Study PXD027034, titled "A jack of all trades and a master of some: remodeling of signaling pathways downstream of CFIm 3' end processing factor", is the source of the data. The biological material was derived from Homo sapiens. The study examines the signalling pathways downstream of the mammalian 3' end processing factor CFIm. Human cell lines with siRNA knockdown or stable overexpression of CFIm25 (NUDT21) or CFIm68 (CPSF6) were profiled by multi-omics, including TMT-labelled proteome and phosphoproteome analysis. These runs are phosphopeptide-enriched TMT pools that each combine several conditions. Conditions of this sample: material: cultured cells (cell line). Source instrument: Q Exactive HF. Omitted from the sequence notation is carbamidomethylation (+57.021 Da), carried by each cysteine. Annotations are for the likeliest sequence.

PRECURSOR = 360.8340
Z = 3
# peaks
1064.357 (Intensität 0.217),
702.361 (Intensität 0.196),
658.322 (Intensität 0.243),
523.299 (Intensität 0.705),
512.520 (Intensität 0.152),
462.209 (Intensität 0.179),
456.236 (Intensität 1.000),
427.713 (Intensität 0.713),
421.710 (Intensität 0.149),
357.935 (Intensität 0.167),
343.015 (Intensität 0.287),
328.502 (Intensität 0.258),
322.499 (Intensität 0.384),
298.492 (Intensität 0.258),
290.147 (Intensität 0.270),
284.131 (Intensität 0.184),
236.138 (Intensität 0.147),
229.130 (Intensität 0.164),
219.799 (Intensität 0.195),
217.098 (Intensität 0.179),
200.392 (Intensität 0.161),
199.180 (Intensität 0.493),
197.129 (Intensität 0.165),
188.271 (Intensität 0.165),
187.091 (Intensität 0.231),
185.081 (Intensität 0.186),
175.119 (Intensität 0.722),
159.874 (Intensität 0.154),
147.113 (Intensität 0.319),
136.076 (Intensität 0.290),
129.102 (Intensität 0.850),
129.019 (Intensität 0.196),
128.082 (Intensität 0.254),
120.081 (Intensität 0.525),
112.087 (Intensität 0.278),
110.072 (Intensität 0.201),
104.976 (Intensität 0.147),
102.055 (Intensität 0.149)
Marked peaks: 102.055 = imm E; 112.087 = imm R-NH3; 175.119 = y1; 290.147 = y2; 456.236 = y8-H3PO4(2+); 658.322 = y6-H3PO4
Top hit: APRIS(+79.97)GEDR
Chance of being right: 0.99
Modifications: phosphorylation on S5
Error: +3.8 ppm
Backbone bonds with an ion: 2 of 8
Neutral mass: 1079.480 Da
Stretches of unproven order: A1-E7